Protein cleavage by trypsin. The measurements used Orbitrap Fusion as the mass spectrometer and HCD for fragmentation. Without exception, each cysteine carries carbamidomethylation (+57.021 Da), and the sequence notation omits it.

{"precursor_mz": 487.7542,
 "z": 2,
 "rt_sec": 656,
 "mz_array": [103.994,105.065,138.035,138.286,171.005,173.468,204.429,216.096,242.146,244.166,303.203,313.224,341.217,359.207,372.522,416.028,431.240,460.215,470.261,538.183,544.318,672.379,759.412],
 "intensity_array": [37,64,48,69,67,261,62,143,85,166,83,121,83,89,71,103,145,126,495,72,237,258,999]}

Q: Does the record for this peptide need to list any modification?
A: No, none.

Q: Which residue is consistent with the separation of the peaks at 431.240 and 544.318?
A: Observed 113.078, residue mass 113.084, matched to leucine or isoleucine (L/I).

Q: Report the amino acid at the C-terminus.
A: That is arginine (R).

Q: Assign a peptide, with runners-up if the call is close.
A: SQSQINAAR, 99%

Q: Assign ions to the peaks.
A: 431.240 [y4], 544.318 [y5], 672.379 [y6], 759.412 [y7], 216.096 [b2]